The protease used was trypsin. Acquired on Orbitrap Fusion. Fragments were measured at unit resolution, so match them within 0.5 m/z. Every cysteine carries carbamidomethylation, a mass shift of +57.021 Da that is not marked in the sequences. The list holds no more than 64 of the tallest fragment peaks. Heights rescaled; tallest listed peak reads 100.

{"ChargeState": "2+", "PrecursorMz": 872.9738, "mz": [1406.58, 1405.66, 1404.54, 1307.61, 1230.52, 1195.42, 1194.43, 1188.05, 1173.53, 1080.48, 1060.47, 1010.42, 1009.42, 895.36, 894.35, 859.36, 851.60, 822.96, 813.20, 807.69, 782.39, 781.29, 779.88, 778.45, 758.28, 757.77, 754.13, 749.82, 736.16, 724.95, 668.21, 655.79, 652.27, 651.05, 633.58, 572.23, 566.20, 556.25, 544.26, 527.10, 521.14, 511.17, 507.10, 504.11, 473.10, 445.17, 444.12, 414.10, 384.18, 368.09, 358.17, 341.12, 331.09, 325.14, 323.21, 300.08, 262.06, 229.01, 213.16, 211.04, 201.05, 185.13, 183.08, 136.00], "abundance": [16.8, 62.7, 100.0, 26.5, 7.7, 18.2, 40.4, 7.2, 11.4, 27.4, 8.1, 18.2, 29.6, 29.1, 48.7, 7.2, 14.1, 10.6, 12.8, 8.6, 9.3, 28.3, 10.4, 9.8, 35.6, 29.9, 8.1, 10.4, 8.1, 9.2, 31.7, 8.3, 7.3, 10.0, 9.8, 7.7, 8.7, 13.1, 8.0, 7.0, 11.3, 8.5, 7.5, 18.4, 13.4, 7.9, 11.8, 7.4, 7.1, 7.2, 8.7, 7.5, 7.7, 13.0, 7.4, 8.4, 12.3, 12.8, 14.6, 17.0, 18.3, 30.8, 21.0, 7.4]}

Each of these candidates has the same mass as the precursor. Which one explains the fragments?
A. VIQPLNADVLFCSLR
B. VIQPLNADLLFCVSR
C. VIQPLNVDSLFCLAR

It's B: VIQPLNADLLFCVSR.

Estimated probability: 99%
Annotated peaks: 1404.54 [y12] | 1405.66 [y12 isotope] | 894.35 [y7] | 1194.43 [y10] | 668.21 [y5] | 185.13 [a2] | 757.77 [y13-H2O++] | 1009.42 [y8] | 895.36 [y7 isotope] | 781.29 [y6] | 1080.48 [y9] | 1307.61 [y11] | 504.11 [y4-NH3] | 1195.42 [y10 isotope] | 1010.42 [y8 isotope] | 213.16 [b2] | 262.06 [y2] | 521.14 [y4] | 782.39 [y6 isotope] | 1060.47 [b10-NH3] | 341.12 [b3] | 323.21 [b3-H2O]